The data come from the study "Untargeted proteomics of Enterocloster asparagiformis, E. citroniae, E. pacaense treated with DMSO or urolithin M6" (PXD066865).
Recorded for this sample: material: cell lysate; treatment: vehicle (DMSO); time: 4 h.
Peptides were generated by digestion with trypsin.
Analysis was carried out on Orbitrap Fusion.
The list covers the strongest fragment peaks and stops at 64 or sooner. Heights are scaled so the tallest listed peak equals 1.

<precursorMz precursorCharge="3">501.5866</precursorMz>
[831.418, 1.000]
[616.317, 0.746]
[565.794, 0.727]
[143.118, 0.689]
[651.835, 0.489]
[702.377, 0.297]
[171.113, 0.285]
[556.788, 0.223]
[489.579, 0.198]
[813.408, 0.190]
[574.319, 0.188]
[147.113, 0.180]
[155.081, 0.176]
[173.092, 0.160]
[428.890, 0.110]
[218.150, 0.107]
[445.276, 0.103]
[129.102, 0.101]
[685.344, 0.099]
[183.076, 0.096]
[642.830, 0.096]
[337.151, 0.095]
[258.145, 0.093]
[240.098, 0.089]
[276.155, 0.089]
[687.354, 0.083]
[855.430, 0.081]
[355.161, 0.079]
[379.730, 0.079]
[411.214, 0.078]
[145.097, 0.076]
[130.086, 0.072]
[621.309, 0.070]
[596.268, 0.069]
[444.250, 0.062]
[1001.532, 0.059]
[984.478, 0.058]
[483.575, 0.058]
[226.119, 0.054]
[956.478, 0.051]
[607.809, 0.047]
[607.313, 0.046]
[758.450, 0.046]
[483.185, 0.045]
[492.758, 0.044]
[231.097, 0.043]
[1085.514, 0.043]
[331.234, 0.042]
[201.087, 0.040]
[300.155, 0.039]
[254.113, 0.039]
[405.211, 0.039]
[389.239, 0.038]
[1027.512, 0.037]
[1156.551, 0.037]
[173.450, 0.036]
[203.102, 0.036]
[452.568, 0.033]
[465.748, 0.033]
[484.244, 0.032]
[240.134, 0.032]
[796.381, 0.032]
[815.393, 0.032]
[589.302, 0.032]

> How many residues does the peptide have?
13 residues long.

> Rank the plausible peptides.
EAATENENRVIEK (99%)

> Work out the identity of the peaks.
129.10 (y1-H2O+) | 130.09 (y1-NH3+) | 147.11 (y1+) | 173.09 (a2+) | 183.08 (b2-H2O+) | 201.09 (b2+) | 203.10 (int(TE-CO)) | 231.10 (int(TE)) | 254.11 (b3-H2O+) | 258.15 (y2-H2O+) | 276.16 (y2+) | 355.16 (b4-H2O+) | 379.73 (y6++) | 389.24 (y3+) | 411.21 (y10+++) | 444.25 (y7++) | 492.76 (y8-NH3++) | 556.79 (y9-H2O++) | 565.79 (y9++) | 607.31 (y10-H2O++) | 607.81 (y10-NH3++) | 616.32 (y10++) | 642.83 (y11-H2O++) | 651.84 (y11++) | 687.35 (y12++) | 758.45 (y6+) | 1001.53 (y8+)